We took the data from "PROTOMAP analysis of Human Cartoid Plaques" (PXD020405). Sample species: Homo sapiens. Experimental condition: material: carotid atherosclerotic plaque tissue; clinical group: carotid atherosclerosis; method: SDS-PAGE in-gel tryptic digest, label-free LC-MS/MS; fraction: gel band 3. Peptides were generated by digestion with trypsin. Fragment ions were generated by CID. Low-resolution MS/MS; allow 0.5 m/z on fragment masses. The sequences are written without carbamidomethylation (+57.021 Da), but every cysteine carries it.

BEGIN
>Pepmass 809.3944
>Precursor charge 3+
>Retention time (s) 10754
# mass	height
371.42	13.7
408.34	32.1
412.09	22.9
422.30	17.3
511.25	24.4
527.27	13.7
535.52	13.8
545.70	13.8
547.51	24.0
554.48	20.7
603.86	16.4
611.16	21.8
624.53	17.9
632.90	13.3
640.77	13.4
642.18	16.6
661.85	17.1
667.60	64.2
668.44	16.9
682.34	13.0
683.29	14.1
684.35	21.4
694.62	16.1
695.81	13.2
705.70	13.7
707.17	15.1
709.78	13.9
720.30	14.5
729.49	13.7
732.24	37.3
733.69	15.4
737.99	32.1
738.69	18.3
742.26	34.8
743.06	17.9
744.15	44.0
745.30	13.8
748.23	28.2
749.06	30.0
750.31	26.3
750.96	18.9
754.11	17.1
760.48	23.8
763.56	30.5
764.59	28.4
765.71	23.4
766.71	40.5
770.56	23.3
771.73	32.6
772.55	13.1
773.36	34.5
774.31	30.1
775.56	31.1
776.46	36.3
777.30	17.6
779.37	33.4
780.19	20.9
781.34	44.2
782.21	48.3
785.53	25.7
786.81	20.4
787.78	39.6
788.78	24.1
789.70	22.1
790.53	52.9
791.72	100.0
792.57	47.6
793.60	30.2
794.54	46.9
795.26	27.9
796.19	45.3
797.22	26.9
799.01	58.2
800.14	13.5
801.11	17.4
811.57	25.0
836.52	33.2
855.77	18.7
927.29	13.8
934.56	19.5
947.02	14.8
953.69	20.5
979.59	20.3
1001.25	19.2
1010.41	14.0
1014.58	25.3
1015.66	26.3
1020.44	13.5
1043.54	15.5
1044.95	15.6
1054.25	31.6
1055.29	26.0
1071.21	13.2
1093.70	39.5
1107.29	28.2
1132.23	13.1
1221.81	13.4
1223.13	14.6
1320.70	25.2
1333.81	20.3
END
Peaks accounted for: 667.60 b_11^2, 799.01 y_13^2, 796.19 b_13^2, 1093.70 y_9, 742.26 y_12^2, 779.37 y_6, 836.52 y_7, 408.34 y_3, 1014.58 y_16^2, 611.16 b_10^2, 780.19 y_6 M+1, 953.69 b_16^2, 1333.81 b_11, 934.56 y_15^2, 603.86 y_10^2, 1010.41 b_17^2, 1071.21 y_17^2
Peptide candidates:
  VSVLCQE[Methyl]NYLIQEGEEITCK (prob. 0.65)
  VSVLCQENYLIQE[Methyl]GEEITCK (prob. 0.10)
Too few site-determining ions to place the modification firmly.
Precursor neutral mass: 2425.161 Da